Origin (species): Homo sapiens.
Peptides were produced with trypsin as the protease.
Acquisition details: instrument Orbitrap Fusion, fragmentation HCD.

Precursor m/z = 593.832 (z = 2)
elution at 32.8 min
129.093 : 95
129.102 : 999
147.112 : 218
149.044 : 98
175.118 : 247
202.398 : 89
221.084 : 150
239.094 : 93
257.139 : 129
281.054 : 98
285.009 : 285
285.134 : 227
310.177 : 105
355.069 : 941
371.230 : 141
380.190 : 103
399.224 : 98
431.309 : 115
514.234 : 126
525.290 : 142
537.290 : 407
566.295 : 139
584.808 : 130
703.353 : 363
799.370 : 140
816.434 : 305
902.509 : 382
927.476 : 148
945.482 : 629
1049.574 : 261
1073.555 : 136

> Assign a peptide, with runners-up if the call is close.
  IKELHQQYK (0.99)

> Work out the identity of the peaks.
129.102 = y1-H2O, 147.112 = y1, 310.177 = y2, 371.230 = b3, 380.190 = int ELH, 537.290 = y8 2+, 566.295 = y4, 703.353 = y5, 816.434 = y6, 927.476 = y7-H2O, 945.482 = y7